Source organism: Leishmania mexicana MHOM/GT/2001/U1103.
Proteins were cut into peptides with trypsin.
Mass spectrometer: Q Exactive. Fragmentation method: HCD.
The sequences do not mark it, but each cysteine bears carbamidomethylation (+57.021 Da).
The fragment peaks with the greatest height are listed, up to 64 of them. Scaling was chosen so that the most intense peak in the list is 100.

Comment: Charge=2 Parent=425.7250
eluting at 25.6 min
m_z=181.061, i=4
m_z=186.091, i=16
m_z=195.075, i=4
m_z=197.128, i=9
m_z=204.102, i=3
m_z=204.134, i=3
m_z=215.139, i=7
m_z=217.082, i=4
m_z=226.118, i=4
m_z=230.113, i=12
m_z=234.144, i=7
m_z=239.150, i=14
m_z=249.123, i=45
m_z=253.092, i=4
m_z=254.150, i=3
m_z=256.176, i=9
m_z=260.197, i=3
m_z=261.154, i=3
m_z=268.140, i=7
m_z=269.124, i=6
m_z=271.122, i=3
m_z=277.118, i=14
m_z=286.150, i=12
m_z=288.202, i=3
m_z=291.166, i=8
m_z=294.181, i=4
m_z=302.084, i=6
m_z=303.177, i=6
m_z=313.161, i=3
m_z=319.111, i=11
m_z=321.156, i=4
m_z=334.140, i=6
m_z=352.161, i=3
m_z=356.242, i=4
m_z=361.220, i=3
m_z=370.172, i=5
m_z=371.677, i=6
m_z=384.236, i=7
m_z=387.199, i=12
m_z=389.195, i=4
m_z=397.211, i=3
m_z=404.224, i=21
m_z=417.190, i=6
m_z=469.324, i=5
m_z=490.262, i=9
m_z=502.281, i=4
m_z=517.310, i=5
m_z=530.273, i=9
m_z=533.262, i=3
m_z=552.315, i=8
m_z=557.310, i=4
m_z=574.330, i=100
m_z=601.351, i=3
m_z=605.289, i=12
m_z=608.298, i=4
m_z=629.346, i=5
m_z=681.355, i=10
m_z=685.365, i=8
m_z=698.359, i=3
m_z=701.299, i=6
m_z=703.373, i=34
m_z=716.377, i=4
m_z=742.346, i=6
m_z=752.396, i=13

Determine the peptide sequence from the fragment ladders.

With m/z 425.7250 and charge 2+, the precursor has a neutral mass of 849.435 Da.

y fragments, read from the C-terminus, starting with one water and one proton (19.018):
y2 303.177: +284.159 = a gap that could be Q + R
y3 404.224: +101.047 = T
y4 517.310: +113.086 = L/I
y5 574.330: +57.020 = G
y6 703.373: +129.043 = E
From the last y ion up to MH+: 147.07 = F

b ions in order from the N-terminus, measured from a proton (1.007):
b2 277.118: +276.111 = a gap that could be E + F
b3 334.140: +57.022 = G

Partial sequence: FEGLT[284.159 Da]. L stands for leucine or isoleucine, which have the same mass.

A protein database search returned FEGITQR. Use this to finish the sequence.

284.159: QR, 284.160 by calculation
Total: 849.434 Da calculated, 849.435 Da from the precursor.

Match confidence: 99%
What each peak is: {"197.128": "IT-H2O internal", "215.139": "IT internal", "230.113": "TQ internal", "249.123": "a2", "277.118": "b2", "286.150": "y2-NH3", "303.177": "y2", "334.140": "b3", "387.199": "y3-NH3", "404.224": "y3", "517.310": "y4", "574.330": "y5", "685.365": "y6-H2O", "703.373": "y6"}